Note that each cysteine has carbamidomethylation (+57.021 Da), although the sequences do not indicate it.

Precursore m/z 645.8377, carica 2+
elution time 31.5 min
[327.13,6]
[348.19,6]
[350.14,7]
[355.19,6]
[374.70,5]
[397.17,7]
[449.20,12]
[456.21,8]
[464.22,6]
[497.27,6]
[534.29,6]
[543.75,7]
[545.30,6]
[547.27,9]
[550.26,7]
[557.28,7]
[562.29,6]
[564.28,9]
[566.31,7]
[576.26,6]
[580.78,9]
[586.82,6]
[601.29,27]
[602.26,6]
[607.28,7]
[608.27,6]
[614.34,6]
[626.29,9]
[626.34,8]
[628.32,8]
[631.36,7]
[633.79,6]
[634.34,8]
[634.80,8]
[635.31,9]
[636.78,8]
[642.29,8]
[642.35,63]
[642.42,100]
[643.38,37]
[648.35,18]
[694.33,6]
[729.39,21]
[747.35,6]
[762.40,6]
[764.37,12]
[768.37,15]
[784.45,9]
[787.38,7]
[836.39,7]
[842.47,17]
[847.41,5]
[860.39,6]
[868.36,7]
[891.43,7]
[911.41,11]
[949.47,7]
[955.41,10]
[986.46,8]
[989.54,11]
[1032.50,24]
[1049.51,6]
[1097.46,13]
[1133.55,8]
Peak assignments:
601.29 y5
729.39 y6
842.47 y7
449.20 b4
989.54 y8
534.29 a5
562.29 b5
Likeliest peptide: DSVFLKPEEAR
Chance of being right: 0.90
Other candidates: none found
Modifications: none
Theoretical neutral mass: 1289.6616 Da
Mass error: -0.6 ppm
Matched intensity: 14%
Cleavages seen: 4 of 10

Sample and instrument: Sampled organism(s): Arabidopsis thaliana. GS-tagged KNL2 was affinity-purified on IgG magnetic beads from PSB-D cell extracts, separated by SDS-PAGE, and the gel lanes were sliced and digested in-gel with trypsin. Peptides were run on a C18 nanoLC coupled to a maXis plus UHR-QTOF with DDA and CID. Sample conditions: extract: IgG bead affinity purification, in-gel tryptic digest. The protease here was trypsin. The instrument in this experiment was maXis.